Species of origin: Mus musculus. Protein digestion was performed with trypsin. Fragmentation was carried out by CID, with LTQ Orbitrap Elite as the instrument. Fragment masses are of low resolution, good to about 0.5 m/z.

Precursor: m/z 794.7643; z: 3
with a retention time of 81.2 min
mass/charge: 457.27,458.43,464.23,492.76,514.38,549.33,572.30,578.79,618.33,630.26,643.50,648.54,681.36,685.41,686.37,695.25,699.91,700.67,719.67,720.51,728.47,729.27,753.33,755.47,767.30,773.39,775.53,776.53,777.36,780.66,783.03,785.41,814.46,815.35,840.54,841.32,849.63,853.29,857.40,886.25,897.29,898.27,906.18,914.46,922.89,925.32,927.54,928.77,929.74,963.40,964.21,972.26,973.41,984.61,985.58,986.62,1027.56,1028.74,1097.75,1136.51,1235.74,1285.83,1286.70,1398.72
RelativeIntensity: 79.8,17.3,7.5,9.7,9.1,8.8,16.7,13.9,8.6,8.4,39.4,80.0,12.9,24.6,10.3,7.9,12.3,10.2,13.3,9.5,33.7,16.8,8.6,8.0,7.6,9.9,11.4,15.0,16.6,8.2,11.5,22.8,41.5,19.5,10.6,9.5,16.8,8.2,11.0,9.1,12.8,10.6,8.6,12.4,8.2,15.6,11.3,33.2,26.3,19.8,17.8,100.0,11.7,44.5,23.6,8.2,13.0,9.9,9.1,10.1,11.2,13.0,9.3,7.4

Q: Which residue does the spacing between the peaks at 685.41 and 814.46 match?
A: A residue mass of 129.04, that of glutamate (E), matches the observed gap of 129.05.

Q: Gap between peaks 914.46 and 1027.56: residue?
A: With a residue mass of 113.08, leucine or isoleucine (L/I) matches the gap of 113.10.

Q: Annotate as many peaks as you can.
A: 457.27 y4, 572.30 y5, 685.41 y6, 814.46 y7, 927.54 y8, 464.23 y8++, 984.61 y9, 492.76 y9++, 1097.75 y10, 549.33 y10++, 630.26 b5, 857.40 b7, 914.46 b8, 1027.56 b9, 514.38 b9++, 578.79 b10++, 643.50 b11++, 1398.72 b12, 699.91 b12++, 728.47 b13++, 785.41 b14++, 849.63 b15++, 906.18 b16++, 458.43 y4 isotope, 686.37 y6 isotope, 815.35 y7 isotope, 985.58 y9 isotope, 1028.74 b9 isotope

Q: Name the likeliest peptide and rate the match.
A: RPFTQNLGLEELGIELDPKGR [99%]

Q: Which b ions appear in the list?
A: b5, b7, b8, b9, b10, b11, b12, b13, b14, b15 and b16.